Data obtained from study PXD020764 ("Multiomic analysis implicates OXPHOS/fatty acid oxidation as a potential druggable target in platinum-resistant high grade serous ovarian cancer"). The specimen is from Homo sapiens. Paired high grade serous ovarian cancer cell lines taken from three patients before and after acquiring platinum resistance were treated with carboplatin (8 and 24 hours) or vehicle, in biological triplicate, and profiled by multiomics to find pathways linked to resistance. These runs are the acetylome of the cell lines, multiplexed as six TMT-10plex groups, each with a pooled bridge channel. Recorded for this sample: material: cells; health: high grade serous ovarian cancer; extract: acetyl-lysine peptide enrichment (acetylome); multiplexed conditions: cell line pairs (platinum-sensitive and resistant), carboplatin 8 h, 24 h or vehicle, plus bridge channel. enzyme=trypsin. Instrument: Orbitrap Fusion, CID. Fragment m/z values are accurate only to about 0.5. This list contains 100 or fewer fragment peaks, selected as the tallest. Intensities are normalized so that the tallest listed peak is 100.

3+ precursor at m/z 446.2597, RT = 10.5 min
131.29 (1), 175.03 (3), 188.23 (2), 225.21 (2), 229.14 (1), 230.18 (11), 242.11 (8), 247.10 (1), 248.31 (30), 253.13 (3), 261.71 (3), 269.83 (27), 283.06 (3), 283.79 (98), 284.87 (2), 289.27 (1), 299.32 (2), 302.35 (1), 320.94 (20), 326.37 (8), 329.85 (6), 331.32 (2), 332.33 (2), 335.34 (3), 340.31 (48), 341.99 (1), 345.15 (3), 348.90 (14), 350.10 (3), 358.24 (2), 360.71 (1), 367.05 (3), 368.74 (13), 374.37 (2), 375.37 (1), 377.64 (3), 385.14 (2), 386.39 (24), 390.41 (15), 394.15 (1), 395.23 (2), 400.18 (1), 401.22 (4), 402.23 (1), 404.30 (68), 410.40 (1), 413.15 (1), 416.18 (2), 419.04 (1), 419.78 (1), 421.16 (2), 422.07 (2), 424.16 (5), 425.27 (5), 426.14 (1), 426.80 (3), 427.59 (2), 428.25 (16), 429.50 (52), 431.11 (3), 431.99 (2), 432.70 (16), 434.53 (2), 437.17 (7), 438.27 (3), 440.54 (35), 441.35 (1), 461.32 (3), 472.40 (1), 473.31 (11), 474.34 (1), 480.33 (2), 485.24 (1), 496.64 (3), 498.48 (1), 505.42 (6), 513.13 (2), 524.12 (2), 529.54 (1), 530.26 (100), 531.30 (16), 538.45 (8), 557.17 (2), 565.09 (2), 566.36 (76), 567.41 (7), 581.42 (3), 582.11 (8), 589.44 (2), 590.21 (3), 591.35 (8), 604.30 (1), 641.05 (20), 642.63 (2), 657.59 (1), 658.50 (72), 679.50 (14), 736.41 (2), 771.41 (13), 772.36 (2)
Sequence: [TMT6plex]-AGAHLQGGAK[Acetyl]R, probability 99%
Formula: C54[13C]4H98N19[15N]O16
Calculated mass: 1335.7574 Da
Mass error: -0.1 ppm
Matched intensity: 67%
Protein: Glyceraldehyde-3-phosphate dehydrogenase (GAPDH, P04406)
Position in protein: 108-118
Taxon: Homo sapiens
Measured neutral mass: 1335.757 Da
Peaks accounted for: 175.03 [y(1)], 283.79 [b(4)^2], 329.85 [y(6)^2], 340.31 [b(5)^2], 345.15 [y(2)], 358.24 [b(2)], 386.39 [y(7)^2], 401.22 [a(3)], 404.30 [b(6)^2], 416.18 [y(3)], 429.50 [b(3)], 432.70 [b(7)^2], 440.54 [prec-H2O^3], 461.32 [b(8)^2], 473.31 [y(4)], 474.34 [y(4) 13C], 530.26 [y(5)], 531.30 [y(5) 13C], 538.45 [a(4)], 566.36 [b(4)], 567.41 [b(4) 13C], 658.50 [y(6)], 679.50 [b(5)], 771.41 [y(7)], 772.36 [y(7) 13C]